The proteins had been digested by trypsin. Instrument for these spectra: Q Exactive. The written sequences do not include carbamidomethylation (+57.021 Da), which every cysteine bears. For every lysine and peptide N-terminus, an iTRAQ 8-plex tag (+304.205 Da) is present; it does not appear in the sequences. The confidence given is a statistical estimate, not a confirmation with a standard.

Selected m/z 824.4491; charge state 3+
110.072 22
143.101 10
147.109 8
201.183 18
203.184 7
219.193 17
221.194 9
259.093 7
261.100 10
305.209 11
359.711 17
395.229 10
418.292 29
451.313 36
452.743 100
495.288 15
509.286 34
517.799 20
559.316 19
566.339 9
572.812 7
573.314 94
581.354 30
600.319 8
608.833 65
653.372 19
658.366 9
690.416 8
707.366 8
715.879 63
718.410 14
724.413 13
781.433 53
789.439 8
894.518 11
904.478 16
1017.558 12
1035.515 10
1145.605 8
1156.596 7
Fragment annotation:
mz,ion
451.313,y1 +K
566.339,y2 +D
653.372,y3 +S
724.413,y4 +A
781.433,y5 +G
894.518,y6 +I
1156.596,y8 +DF
418.292,b1 +L
581.354,b2 +Y
718.410,b3 +H
359.711,b3²⁺
789.439,b4 +A
395.229,b4²⁺
904.478,b5 +D
452.743,b5²⁺
1017.558,b6 +L
509.286,b6²⁺
1145.605,b7 +Q
573.314,b7²⁺
608.833,b8²⁺ +A
658.366,b9²⁺ +V
715.879,b10²⁺ +D
600.319,b8-NH3²⁺
707.366,b10-NH3²⁺
690.416,a3
110.072,imm H
305.209,whole tag
Candidates:
1. LYHADLQAVDFIGASDK (confidence 0.99)
Formula: C98[13C]14H175N27[15N]2O33; Theoretical neutral mass: 2470.3317 Da; Explained intensity: 82%; Bond coverage: 16 of 16; From protein: Leukocyte elastase inhibitor (serpinB1, A0A4D6D1K8)